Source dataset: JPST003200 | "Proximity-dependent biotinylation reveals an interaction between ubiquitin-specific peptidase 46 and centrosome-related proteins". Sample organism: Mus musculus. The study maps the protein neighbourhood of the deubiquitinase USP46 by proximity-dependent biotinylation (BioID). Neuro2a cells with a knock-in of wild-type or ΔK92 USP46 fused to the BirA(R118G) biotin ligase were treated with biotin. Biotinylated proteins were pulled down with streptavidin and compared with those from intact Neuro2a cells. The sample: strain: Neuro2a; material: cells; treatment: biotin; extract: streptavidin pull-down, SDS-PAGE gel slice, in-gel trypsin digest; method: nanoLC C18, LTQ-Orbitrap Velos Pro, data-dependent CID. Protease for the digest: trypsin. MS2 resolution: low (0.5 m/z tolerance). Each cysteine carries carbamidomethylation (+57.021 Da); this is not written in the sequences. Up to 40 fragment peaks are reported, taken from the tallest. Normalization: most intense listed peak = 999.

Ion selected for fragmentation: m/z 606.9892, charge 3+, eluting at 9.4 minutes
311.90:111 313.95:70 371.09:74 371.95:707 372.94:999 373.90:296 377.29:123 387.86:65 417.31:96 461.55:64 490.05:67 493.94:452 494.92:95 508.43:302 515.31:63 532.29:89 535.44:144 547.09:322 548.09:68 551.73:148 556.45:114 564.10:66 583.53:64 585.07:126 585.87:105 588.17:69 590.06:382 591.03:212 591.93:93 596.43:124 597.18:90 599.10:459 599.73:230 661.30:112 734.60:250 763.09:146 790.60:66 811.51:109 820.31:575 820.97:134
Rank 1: unidentified